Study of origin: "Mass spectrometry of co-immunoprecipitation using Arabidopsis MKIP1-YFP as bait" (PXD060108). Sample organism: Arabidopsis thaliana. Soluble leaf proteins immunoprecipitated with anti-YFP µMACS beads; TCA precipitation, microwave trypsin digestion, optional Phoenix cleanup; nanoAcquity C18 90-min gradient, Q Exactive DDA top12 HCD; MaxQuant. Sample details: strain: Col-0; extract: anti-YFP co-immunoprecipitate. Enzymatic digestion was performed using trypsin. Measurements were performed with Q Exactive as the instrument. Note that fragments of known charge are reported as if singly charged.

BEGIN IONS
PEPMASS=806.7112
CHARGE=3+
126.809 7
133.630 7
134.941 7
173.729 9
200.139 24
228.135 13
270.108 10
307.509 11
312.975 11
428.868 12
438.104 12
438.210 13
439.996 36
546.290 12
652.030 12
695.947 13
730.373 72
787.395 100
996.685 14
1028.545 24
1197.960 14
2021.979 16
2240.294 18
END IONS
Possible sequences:
1. GTETEEDDLIGTELQGPSAADAAK (prob. 60%)
Peaks accounted for: 200.139 y2-H2O, 270.108 b3-H2O, 546.290 y6, 730.373 y8, 787.395 y9, 1028.545 y11